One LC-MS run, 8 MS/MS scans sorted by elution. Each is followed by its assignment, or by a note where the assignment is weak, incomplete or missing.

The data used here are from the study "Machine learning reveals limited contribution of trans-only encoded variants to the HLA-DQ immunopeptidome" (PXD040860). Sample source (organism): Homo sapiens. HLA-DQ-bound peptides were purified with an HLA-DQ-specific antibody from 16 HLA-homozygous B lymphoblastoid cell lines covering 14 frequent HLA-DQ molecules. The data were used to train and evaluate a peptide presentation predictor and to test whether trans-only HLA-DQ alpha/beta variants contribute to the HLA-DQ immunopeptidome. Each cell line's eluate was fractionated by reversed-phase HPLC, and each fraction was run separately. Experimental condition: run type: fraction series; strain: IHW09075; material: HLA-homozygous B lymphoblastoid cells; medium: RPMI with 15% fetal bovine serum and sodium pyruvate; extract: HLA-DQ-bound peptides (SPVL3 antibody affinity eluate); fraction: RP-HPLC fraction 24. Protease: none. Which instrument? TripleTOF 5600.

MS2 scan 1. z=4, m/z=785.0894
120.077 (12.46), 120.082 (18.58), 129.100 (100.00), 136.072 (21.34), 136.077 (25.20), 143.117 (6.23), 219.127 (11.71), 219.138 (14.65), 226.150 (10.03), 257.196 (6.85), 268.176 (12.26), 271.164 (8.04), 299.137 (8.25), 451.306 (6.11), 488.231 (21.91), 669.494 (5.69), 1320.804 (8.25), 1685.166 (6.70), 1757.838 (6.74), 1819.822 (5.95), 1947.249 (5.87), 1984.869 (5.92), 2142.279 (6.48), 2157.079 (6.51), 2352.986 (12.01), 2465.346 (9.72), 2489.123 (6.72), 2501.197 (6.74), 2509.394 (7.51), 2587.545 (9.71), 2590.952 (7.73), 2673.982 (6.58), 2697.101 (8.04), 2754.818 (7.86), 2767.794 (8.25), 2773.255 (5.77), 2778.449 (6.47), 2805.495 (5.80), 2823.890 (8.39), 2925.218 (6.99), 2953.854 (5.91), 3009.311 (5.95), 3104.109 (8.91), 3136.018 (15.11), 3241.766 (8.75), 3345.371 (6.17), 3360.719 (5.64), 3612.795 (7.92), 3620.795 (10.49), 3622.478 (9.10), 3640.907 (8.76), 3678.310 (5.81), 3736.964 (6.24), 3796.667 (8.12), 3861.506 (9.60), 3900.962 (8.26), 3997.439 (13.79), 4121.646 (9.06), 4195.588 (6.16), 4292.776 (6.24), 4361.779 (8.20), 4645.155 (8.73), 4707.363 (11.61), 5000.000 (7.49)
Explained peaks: none made
Suggested sequence: not identified

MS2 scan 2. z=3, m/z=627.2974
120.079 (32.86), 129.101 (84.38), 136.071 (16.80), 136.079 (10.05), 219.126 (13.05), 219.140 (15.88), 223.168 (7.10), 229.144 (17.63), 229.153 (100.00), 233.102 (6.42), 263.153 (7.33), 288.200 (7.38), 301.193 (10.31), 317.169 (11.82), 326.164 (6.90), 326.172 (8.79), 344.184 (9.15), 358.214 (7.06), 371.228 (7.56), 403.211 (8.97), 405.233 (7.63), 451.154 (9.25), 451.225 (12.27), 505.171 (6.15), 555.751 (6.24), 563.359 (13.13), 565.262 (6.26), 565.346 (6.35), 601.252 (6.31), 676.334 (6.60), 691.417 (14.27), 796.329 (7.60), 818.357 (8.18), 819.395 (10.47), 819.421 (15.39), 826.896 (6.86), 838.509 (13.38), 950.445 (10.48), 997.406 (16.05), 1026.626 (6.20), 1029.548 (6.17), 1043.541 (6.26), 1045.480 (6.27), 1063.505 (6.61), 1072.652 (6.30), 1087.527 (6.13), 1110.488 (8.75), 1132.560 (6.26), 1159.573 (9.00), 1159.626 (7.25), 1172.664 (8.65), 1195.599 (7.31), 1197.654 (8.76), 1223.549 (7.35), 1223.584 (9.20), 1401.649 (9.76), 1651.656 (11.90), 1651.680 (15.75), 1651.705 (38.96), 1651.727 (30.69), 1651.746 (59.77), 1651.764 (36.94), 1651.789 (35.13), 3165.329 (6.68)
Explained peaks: 229.153 -> y2; 233.102 -> b2; 326.172 -> y3-H2O; 344.184 -> y3; 555.751 -> b9(2+); 676.334 -> b11(2+); 997.406 -> b8; 1110.488 -> b9; 1159.573 -> b10-CH4SO; 1223.549 -> b10; 1651.727 -> b14
Suggested sequence: MTEDHVM(+15.99)HLLQNADPL
Reliability: 85%

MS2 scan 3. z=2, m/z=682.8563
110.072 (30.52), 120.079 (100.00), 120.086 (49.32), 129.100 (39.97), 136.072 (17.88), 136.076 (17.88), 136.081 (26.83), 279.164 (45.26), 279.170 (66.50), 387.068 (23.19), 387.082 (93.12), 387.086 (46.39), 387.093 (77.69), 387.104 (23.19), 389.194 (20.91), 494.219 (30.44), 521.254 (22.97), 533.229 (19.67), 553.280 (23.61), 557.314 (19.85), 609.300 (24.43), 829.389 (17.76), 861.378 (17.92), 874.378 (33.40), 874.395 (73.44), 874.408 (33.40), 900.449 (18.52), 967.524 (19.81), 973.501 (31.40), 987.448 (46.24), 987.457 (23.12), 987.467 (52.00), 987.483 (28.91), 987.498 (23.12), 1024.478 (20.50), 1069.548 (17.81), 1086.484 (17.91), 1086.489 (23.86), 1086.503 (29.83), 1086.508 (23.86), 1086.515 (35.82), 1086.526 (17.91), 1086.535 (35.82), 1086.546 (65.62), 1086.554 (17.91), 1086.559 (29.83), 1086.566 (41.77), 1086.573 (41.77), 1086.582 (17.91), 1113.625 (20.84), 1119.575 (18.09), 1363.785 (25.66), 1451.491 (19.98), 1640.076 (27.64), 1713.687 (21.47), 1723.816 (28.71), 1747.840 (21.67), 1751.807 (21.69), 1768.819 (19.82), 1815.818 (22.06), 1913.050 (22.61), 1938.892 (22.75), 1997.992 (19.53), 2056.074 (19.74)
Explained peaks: 120.079 -> immonium F; 279.170 -> y2; 389.194 -> b3; 874.378 -> b8; 987.457 -> b9; 1086.526 -> b10
Suggested sequence: KEMDNAGQLVFL
Reliability: 85%

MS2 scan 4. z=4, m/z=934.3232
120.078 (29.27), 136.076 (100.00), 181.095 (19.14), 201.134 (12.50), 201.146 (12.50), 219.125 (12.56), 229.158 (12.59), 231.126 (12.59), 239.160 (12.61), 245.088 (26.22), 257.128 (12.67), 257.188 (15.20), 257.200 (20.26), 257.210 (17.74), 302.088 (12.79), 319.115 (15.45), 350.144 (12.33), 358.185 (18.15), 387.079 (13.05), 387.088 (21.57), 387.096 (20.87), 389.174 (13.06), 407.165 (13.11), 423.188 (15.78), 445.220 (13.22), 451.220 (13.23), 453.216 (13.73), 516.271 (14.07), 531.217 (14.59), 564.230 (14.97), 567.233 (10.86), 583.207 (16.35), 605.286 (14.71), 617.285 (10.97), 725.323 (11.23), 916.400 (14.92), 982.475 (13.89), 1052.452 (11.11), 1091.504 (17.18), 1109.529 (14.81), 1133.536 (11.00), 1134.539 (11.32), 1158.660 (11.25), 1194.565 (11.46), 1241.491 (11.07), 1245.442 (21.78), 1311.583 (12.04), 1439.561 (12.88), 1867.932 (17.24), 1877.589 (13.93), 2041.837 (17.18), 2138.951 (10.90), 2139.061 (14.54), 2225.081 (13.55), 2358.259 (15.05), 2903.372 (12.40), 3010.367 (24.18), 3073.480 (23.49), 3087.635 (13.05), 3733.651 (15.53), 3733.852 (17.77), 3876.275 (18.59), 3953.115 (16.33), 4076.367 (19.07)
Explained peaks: none made
Suggested sequence: no reliable match

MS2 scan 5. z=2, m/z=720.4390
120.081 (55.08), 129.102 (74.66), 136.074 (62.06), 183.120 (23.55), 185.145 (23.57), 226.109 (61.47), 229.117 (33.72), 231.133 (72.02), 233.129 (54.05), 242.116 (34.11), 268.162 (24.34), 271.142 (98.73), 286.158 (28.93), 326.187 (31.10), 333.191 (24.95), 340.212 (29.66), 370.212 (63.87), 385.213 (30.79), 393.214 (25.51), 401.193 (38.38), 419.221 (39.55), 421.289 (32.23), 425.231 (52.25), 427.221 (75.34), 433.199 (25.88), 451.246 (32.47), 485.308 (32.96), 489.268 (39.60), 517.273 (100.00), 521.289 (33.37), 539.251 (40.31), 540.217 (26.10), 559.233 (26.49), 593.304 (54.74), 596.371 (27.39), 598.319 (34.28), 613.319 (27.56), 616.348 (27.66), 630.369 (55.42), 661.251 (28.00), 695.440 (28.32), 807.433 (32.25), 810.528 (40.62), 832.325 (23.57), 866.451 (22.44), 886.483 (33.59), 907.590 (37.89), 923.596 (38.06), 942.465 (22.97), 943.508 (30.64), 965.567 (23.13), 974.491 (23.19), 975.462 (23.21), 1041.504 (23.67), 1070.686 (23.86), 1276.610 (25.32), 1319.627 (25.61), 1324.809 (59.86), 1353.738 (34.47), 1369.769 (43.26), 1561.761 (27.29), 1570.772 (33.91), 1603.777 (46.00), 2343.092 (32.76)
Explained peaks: 120.081 -> immonium F; 129.102 -> a2; 271.142 -> b3; 370.212 -> b4; 517.273 -> b5; 630.369 -> b6; 810.528 -> y8; 923.596 -> y9; 1070.686 -> y10; 1324.809 -> b13
Suggested sequence: GVNVFIVSVAKPIP
Reliability: 90%

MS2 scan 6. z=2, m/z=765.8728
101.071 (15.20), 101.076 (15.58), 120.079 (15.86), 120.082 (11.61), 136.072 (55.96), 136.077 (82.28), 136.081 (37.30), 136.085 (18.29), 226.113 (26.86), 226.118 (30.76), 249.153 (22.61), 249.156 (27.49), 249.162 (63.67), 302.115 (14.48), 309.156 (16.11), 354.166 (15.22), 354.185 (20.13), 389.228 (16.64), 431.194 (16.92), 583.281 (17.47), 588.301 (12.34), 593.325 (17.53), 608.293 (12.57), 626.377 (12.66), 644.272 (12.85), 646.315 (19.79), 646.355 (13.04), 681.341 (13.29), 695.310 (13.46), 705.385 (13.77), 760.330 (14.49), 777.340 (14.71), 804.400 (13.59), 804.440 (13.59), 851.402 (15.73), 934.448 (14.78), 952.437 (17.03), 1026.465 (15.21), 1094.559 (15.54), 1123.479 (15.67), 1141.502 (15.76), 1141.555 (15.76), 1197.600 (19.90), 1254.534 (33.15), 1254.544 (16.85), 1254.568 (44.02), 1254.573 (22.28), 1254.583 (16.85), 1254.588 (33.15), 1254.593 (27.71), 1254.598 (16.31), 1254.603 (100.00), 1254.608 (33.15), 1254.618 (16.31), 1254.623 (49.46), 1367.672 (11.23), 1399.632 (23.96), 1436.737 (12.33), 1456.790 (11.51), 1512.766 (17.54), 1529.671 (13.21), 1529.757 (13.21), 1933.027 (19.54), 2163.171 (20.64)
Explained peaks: 136.077 -> immonium Y; 249.162 -> a2; 431.194 -> b4-H2O; 705.385 -> y6; 804.440 -> y7; 1254.583 -> y11; 1367.672 -> y12; 1399.632 -> b12
Suggested sequence: YLGDDYVRAMTNL
Reliability: 90%

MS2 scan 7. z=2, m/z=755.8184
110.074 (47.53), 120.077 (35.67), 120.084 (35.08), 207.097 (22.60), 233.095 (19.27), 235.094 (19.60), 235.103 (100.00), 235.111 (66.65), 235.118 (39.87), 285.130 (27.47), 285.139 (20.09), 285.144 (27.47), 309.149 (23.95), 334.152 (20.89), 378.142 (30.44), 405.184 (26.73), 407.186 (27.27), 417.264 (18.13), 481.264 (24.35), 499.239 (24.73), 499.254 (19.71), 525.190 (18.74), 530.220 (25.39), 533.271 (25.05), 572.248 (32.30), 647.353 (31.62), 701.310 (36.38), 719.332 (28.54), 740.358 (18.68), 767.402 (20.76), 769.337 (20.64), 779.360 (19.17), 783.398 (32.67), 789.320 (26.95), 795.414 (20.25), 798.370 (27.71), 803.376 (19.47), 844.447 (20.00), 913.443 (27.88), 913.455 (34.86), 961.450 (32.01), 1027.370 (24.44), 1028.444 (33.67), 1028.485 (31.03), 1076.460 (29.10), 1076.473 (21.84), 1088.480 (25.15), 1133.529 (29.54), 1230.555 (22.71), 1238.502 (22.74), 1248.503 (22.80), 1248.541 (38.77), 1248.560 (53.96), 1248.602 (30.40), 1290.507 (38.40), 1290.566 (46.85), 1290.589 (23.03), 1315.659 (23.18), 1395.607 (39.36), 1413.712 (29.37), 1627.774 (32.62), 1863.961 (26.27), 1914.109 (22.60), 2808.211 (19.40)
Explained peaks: 110.074 -> immonium H; 120.084 -> immonium F; 235.111 -> a2; 378.142 -> b3; 499.239 -> FHVD internal; 572.248 -> y5; 701.310 -> y6-H2O; 719.332 -> y6; 961.450 -> y8; 1076.460 -> b9; 1076.473 -> y9; 1133.529 -> y10; 1230.555 -> y11-H2O; 1248.503 -> y11; 1290.507 -> b11; 1395.607 -> y12
Suggested sequence: DFDGDEIFHVDMA
Reliability: 98%

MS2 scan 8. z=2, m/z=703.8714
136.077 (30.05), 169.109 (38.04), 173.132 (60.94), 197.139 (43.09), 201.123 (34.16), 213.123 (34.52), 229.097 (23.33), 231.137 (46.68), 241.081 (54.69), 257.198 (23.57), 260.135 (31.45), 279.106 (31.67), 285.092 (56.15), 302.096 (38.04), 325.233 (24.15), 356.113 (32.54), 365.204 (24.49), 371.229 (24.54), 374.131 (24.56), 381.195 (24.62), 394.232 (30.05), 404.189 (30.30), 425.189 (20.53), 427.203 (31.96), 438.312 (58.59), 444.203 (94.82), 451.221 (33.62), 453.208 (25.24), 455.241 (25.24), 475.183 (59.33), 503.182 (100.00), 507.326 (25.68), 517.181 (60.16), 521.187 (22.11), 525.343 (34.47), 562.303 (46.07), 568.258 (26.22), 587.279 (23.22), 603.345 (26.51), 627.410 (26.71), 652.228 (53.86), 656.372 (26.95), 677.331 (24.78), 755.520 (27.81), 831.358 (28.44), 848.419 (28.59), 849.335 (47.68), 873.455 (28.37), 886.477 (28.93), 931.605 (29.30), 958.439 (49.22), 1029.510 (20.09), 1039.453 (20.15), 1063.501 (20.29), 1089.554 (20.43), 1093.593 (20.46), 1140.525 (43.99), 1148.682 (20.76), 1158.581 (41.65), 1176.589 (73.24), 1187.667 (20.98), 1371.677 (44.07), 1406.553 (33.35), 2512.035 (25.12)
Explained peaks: 241.081 -> b2-H2O; 325.233 -> KPV internal; 356.113 -> b3-H2O; 374.131 -> b3; 438.312 -> KPVI internal; 503.182 -> b4-H2O; 521.187 -> b4; 627.410 -> y6; 652.228 -> b5; 755.520 -> y7; 958.439 -> b8-H2O; 1089.554 -> b9; 1148.682 -> y10; 1158.581 -> b10-H2O; 1176.589 -> b10
Suggested sequence: EEDFMKPVISIV
Reliability: 98%